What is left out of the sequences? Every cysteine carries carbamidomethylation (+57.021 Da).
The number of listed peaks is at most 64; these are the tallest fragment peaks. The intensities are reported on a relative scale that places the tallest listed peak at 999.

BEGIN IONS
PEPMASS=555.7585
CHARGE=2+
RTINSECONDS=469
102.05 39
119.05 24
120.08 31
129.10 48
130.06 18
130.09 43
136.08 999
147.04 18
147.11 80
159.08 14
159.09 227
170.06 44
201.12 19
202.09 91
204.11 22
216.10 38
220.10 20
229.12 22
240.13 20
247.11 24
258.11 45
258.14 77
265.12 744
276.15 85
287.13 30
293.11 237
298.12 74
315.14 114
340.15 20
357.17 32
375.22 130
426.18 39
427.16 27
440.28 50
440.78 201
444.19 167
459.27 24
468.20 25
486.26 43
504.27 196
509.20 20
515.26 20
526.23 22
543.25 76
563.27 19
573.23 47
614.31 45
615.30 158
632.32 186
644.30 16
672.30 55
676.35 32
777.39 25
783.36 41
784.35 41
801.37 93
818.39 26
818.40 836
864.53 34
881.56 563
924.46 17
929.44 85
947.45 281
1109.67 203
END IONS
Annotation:
  136.08 imm. Y
  818.40 y6
  265.12 a2
  947.45 y7
  293.11 b2
  159.09 imm. W
  504.27 y4
  632.32 y5
  444.19 int EWQ
  615.30 y5-NH3
  375.22 y3
  315.14 int WQ
  801.37 y6-NH3
  276.15 y2
  929.44 y7-H2O
  147.11 y1
  258.14 y2-H2O
  543.25 int WQEV
  129.10 y1-H2O
  573.23 int EWQE
  258.11 int QE
  614.31 y5-H2O
  130.09 y1-NH3
  486.26 y4-H2O
  426.18 int EWQ-H2O
  102.05 imm. E
  357.17 int QEV
  229.12 int EV
  201.12 int EV-CO
Sequences that fit:
  YEWQEVEK (99%)
PTMs: none
Precursor error: -0.4 ppm
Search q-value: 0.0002
Observed mass: 1109.502 Da

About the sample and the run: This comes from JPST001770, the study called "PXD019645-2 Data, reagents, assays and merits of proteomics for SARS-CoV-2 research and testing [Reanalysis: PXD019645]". For digestion, trypsin was used. The data come from Orbitrap Fusion Lumos.